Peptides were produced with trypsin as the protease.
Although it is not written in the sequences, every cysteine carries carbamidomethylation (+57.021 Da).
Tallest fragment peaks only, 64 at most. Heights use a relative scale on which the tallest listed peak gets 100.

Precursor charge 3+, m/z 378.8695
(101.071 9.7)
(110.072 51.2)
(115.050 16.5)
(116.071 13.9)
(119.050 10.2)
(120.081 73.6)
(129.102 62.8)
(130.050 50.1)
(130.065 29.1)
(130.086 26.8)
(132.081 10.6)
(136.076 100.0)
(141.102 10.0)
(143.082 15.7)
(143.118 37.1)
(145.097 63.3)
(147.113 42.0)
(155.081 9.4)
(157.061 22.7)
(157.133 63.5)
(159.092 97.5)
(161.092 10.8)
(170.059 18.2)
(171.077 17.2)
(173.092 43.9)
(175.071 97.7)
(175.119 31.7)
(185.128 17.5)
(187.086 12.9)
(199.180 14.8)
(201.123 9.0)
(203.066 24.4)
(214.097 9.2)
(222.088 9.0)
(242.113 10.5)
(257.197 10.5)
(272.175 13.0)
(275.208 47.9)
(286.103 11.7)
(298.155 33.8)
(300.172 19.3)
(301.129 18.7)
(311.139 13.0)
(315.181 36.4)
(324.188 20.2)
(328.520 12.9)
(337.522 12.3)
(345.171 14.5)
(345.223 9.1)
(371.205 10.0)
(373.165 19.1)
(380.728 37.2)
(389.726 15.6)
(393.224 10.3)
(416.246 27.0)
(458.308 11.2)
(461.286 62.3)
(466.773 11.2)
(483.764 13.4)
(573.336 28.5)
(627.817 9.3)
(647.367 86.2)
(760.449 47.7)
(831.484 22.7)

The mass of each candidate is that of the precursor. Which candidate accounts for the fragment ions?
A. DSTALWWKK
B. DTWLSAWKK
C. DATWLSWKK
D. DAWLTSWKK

DSTALWWKK, listed as A. Matched fragment ions of the b and y series: 11 for A, 3 for B, 3 for C and 3 for D.

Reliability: confident
Ion assignments: 129.102 [y(1)-H2O] | 130.086 [y(1)-NH3] | 147.113 [y(1)] | 159.092 [W immonium] | 175.071 [a(2)] | 203.066 [b(2)] | 257.197 [y(2)-H2O] | 275.208 [y(2)] | 286.103 [b(3)-H2O] | 324.188 [y(4)^2+] | 371.205 [internal ALW] | 380.728 [y(5)^2+] | 416.246 [y(6)^2+] | 461.286 [y(3)] | 466.773 [y(7)^2+] | 647.367 [y(4)] | 760.449 [y(5)] | 831.484 [y(6)]